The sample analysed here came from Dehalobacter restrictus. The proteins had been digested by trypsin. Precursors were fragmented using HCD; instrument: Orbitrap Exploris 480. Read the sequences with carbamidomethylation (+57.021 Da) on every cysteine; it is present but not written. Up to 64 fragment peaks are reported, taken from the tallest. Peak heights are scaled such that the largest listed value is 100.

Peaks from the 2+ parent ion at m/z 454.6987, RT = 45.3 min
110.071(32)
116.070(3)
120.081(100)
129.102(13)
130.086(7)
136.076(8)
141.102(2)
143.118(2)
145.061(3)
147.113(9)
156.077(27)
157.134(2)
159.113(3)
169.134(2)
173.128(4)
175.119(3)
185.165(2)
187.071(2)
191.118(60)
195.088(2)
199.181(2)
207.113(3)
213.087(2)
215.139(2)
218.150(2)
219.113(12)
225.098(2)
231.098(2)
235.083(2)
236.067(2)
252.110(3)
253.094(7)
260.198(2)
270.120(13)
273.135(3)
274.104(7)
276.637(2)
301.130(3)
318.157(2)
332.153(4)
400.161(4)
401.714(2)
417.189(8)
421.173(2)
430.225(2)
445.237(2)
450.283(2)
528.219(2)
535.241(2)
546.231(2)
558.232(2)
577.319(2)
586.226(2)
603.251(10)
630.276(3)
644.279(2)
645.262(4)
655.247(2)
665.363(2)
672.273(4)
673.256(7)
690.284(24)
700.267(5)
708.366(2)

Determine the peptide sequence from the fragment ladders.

Given a precursor m/z of 454.6987 and a charge of 2+, the neutral mass equals 907.383 Da.

y-ion series, C-terminus onward, starting at 19.018 (water plus a proton):
y1 156.077: +137.059 = H
y2 270.120: +114.043 = N
y3 417.189: +147.069 = F
y4 546.231: +129.042 = E
y5 603.251: +57.020 = G
y6 690.284: +87.033 = S
End of the y ladder to MH+: 218.11 = a mass that would fit A + F

That gives {218.11}SGEFNH; these steps do not settle the rest.

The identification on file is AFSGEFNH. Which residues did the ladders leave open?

- AF: calculated 218.106, observed 218.11
The peptide's calculated mass is 907.382 Da.

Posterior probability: 99%
Fragment ions:
ion	m/z
immonium F	120.081
a2	191.118
immonium H	110.071
y1	156.077
y6	690.284
y2	270.120
b2	219.113
y5	603.251
y3	417.189
y2-NH3	253.094
internal-SGE	274.104
y6-NH3	673.256
y3-NH3	400.161
y6-H2O	672.273
y2-H2O	252.110
internal-SG	145.061
y5-NH3	586.226
y4	546.231
internal-GE	187.071
internal-FSGE	421.173
y4-H2O	528.219